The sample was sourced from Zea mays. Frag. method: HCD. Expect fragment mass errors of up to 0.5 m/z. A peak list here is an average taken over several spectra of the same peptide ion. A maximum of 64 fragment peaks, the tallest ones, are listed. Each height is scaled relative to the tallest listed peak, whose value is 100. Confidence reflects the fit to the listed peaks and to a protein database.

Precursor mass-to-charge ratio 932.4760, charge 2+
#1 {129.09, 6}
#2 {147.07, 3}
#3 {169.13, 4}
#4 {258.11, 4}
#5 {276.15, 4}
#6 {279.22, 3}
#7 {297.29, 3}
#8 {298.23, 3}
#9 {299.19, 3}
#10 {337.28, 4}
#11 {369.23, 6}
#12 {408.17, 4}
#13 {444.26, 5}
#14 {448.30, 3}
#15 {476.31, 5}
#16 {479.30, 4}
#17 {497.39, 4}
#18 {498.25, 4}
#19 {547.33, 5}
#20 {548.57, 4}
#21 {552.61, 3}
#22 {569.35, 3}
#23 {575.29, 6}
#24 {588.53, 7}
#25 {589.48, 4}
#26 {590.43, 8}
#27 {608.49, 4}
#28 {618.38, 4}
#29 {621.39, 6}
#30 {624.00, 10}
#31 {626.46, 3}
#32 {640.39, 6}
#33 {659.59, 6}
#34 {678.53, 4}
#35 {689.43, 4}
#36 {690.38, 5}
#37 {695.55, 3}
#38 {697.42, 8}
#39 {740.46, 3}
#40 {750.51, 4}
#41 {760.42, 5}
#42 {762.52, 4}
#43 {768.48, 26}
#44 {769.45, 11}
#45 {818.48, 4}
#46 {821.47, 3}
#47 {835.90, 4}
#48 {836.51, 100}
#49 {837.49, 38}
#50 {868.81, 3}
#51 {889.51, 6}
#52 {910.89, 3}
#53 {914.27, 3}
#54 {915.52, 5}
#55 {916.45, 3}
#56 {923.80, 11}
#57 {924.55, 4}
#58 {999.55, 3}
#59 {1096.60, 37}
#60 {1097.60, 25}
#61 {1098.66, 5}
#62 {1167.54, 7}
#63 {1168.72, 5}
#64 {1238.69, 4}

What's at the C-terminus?
It is lysine (K).

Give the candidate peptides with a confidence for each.
KPAAEEAAPPAAAAAAAEEK (99%)

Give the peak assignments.
147.07 y1; 276.15 y2; 476.31 y4; 547.33 y5; 618.38 y6; 689.43 y7; 760.42 y8; 999.55 y11; 1096.60 y12; 1238.69 y14; 297.29 b3; 497.39 b5; 626.46 b6; 697.42 b7; 768.48 b8; 624.00 b14++; 129.09 y1-H2O; 258.11 y2-H2O; 279.22 b3-H2O; 479.30 b5-H2O; 608.49 b6-H2O; 750.51 b8-H2O; 740.46 a8; 923.80 parent-H2O++; 769.45 b8 iso1; 1097.60 y12 iso1

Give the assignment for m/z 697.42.
The ion at m/z 697.42 is b7, corresponding to the first 7 residues (KPAAEEA), charge 1+.

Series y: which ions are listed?
y1, y2, y4, y5, y6, y7, y8, y11, y12 and y14.